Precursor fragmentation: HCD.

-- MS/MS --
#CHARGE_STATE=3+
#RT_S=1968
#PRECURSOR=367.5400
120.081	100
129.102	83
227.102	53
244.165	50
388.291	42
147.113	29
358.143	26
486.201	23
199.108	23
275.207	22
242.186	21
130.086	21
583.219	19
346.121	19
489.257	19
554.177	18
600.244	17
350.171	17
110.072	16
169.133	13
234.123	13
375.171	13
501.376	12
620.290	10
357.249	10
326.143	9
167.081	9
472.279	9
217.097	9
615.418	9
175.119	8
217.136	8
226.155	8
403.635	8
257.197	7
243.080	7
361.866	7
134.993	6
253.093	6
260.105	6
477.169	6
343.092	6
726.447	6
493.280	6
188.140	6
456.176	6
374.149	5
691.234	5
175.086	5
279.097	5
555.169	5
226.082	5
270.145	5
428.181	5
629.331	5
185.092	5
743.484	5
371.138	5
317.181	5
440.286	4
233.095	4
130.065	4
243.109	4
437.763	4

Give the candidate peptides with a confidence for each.
- PEMQNILKK 90%

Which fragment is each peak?
| m/z | ion |
|---|---|
| 129.102 | y1-H2O |
| 130.086 | y1-NH3 |
| 147.113 | y1 |
| 199.108 | a2 |
| 227.102 | b2 |
| 257.197 | y2-H2O |
| 275.207 | y2 |
| 358.143 | b3 |
| 361.866 | prec-NH3^3 |
| 374.149 | int(MQN) |
| 388.291 | y3 |
| 437.763 | y7^2 |
| 486.201 | b4 |
| 493.280 | y8-H2O^2 |
| 501.376 | y4 |
| 583.219 | b5-NH3 |
| 600.244 | b5 |
| 615.418 | y5 |
| 726.447 | y6-NH3 |
| 743.484 | y6 |

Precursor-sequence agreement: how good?
Calc. m/z 367.5426, error -7.1 ppm.